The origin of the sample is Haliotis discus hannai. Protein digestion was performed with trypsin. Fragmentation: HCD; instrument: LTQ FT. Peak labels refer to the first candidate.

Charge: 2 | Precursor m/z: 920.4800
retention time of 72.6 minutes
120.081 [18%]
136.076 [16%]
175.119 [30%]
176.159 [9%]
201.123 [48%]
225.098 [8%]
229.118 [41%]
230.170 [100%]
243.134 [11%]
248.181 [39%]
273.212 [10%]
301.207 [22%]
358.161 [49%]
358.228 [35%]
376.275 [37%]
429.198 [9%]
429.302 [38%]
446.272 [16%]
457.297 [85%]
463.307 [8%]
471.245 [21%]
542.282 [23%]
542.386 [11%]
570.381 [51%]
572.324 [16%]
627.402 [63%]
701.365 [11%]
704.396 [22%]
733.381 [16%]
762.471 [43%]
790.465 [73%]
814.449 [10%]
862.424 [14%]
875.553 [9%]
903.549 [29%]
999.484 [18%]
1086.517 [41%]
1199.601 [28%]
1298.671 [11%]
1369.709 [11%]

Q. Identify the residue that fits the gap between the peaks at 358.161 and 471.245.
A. Measured gap 113.084 versus residue mass 113.084: a match to leucine or isoleucine (L/I).

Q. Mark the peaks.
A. 175.119: y1+ +R | 446.272: y4+ +ASL | 733.381: y7+ +SAE | 862.424: y8+ +E | 999.484: y9+ +H | 1086.517: y10+ +S | 1199.601: y11+ +I | 1298.671: y12+ +V | 1369.709: y13+ +A | 229.118: b2+ +DL | 358.161: b3+ +E | 471.245: b4+ +L | 542.282: b5+ +A | 201.123: a2+

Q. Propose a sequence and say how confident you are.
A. DLELAVISHESAEASLR [99%]

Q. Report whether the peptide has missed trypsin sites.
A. No missed sites.